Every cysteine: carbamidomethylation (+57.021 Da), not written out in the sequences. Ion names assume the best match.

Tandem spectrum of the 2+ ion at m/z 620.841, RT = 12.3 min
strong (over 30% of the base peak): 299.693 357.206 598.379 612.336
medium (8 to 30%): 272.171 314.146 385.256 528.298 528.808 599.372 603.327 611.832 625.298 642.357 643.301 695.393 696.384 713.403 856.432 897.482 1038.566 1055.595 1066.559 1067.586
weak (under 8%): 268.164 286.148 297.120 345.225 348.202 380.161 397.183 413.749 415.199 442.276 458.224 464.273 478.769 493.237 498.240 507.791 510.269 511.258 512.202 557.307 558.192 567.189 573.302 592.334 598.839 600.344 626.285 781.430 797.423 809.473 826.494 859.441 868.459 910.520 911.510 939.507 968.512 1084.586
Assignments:
385.26 → y3 +PLR
598.38 → y5 +GR
713.40 → y6 +N(+0.98)
357.21 → y6++
826.49 → y7 +L
413.75 → y7++
464.27 → y8++ +T
1055.60 → y10 +GA
528.30 → y10++
592.33 → y11++ +Q
314.15 → b4
415.20 → b5 +T
643.30 → b7 +LN(+0.98)
856.43 → b9 +GR
1066.56 → b11 +PL
696.38 → y6-NH3
809.47 → y7-NH3
910.52 → y8-NH3
1038.57 → y10-NH3
297.12 → b4-NH3
397.18 → b5-H2O
510.27 → b6-H2O
511.26 → b6-NH3
625.30 → b7-H2O
626.29 → b7-NH3
611.83 → p-H2O++
612.34 → p-NH3++
Assignment: GQGATLN(+0.98)GRPLR (confidence 0.99)
Calculated monoisotopic mass: 1239.6684 Da | Bonds covered: 8 of 11 | From protein: Inositol-1-monophosphatase (suhB, Q1DB15) | Organism: Myxococcus xanthus | Measured neutral mass: 1239.667 Da

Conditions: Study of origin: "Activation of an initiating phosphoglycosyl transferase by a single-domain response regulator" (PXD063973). Sample origin: Myxococcus xanthus DK 1622. Experimental condition: strain: DK1622 background; material: cells. Peptides were generated by digestion with trypsin. Spectra from Orbitrap Exploris 480, fragmentation method HCD.